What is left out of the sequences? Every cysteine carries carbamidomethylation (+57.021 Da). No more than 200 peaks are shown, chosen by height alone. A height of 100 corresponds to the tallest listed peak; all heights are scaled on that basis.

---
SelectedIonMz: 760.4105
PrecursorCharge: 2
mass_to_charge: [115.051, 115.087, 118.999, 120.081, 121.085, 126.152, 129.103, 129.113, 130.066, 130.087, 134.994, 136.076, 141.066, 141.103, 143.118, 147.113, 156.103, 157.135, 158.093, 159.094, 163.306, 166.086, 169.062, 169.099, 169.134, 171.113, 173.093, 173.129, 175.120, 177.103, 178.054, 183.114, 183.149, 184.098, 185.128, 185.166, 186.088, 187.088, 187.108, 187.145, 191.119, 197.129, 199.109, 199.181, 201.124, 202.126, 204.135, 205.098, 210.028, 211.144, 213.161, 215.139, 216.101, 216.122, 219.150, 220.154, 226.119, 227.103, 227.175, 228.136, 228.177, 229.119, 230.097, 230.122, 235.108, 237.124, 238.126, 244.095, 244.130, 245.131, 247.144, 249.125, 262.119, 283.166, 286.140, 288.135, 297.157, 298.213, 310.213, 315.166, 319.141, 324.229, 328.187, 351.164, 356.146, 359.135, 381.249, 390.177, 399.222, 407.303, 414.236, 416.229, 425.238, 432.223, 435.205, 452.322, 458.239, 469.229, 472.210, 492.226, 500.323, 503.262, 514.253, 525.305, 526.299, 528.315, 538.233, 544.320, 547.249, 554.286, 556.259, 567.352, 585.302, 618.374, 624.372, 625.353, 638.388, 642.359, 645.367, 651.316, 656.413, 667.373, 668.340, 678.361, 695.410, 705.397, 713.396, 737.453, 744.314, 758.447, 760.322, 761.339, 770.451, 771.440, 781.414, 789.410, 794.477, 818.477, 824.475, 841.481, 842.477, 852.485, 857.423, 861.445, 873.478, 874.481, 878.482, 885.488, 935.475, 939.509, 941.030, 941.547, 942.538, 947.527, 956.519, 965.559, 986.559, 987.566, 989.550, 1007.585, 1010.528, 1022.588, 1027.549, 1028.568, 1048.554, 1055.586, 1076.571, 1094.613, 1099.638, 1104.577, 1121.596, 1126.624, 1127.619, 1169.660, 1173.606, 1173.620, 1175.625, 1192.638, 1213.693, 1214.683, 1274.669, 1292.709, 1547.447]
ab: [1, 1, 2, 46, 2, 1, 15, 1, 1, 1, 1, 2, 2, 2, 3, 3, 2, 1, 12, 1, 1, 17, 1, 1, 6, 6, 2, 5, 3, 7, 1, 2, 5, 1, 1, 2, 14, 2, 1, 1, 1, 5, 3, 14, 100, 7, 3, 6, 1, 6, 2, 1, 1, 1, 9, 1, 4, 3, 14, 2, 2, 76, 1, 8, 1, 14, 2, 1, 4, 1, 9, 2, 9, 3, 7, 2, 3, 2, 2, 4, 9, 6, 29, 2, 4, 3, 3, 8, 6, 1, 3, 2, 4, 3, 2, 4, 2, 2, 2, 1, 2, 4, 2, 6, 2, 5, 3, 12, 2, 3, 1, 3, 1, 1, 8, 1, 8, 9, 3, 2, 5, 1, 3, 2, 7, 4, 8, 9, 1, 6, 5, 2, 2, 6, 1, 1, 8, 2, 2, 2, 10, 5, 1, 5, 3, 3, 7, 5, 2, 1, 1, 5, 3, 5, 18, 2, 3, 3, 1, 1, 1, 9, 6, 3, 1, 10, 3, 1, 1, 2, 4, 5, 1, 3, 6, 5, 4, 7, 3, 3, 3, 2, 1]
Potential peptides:
1. DIVADKPILGFNAF, 99%
Chemical formula: C72H110N16O20
Theoretical neutral mass: 1518.8082 Da
Precursor mass error: -1.2 ppm
Protein: Cap-associated protein CAF20 (CAF20, P12962)
Taxon: Saccharomyces cerevisiae
Observed mass: 1518.806 Da
Cleavage: one end was not made by the enzyme
Order not fixed by the main ion series: D1-I2, P7-I8
What each peak is: 120.08 (immonium F), 121.09 (immonium F+i), 143.12 (int VA-CO), 158.09 (int NA-CO), 166.09 (y1), 171.11 (int VA), 177.10 (int GF-CO), 183.15 (int PI-CO), 185.17 (int IV-CO), 186.09 (int NA), 199.18 (int IL-CO), 201.12 (a2), 202.13 (a2+i), 205.10 (int GF), 211.14 (int PI), 213.16 (int IV), 227.18 (int IL), 228.18 (int IL+i), 229.12 (b2), 230.12 (b2+i), 237.12 (y2), 238.13 (y2+i), 244.13 (int DK), 245.13 (int DK+i), 262.12 (int FN), 286.14 (int VAD), 315.17 (int ADK), 319.14 (int GFN), 324.23 (int PIL), 328.19 (b3), 351.16 (y3), 381.25 (int PILG), 390.18 (int GFNA), 399.22 (b4), 414.24 (int VADK), 432.22 (int LGFN), 452.32 (int KPIL), 514.25 (b5), 528.32 (int PILGF), 538.23 (y5-NH3), 642.36 (b12^2), 651.32 (y6-NH3), 668.34 (y6), 852.49 (b8), 861.45 (y8-NH3), 878.48 (y8), 965.56 (b9), 989.55 (y9-NH3), 1022.59 (b10), 1104.58 (y10-NH3), 1121.60 (y10), 1169.66 (b11), 1192.64 (y11), 1274.67 (y12-NH3)

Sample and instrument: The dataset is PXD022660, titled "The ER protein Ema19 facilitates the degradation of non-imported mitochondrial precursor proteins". Species in the dataset: Chlamydomonas reinhardtii and Saccharomyces cerevisiae. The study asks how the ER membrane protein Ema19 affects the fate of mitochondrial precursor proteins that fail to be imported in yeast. Experimental condition: material: cell lysate; medium: full medium with 2% glucose; extract: GFP-Trap co-immunoprecipitation, on-bead tryptic digest. Protease used: trypsin. Measured on Q Exactive HF. The software merged each recognised isotope cluster into one peak at charge 1.